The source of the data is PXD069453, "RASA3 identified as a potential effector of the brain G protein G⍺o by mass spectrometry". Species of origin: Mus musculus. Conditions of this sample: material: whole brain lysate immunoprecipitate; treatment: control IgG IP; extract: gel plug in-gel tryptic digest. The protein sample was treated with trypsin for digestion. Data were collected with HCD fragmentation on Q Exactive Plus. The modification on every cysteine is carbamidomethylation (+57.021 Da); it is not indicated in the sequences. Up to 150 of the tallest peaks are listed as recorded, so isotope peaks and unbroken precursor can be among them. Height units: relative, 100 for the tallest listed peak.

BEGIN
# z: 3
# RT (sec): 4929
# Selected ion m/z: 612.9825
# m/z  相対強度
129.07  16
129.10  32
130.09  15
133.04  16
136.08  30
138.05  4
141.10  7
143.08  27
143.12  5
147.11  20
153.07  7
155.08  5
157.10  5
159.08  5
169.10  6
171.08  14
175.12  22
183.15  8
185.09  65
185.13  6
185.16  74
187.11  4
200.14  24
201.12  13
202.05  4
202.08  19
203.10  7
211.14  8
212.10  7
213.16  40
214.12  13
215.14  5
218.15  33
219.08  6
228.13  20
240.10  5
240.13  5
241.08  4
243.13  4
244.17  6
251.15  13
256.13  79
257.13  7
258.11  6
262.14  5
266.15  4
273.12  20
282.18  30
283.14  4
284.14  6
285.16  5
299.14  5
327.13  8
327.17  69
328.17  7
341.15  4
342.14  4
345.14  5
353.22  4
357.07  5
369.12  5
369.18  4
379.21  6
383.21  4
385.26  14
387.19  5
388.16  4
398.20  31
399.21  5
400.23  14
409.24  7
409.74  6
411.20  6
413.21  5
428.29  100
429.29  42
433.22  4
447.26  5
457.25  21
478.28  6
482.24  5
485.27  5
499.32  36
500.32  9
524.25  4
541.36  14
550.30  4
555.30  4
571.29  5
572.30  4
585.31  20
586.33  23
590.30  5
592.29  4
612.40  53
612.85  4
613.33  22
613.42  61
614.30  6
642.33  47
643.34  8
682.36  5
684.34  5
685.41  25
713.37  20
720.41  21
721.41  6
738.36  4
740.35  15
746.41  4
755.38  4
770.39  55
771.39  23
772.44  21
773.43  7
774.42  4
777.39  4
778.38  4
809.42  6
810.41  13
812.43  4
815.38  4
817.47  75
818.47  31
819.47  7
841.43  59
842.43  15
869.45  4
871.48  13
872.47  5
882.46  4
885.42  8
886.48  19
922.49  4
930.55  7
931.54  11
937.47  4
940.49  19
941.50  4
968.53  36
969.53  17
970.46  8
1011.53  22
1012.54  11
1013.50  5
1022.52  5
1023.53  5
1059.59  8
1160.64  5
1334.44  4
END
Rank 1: [Acetyl]-AAAAASGAGGVAVAGAGGAGPAGR
Probability correct: 99%
Elemental formula: C75H125N27O27; Monoisotopic mass: 1835.9238 Da; Precursor error: +1.0 ppm; Organism: Mus musculus; Neutral mass: 1835.926 Da
Peaks accounted for:
157.10	a2+
175.12	y1+
185.09	b2+
214.12	internal AAA
228.13	a3+
256.13	b3+
257.13	b3+ 13C
273.12	internal SGAG
283.14	internal GAGP
285.16	internal AAAA
327.17	b4+
383.21	y4-NH3+
398.20	b5+
399.21	b5+ 13C
400.23	y4+
457.25	y5+
524.25	b7-H2O+
585.31	y7+
642.33	y8+
643.34	y8+ 13C
713.37	y9+
770.39	y10+
771.39	y10+ 13C
841.43	y11+
842.43	y11+ 13C
940.49	y12+
941.50	y12+ 13C
1011.53	y13+
1012.54	y13+ 13C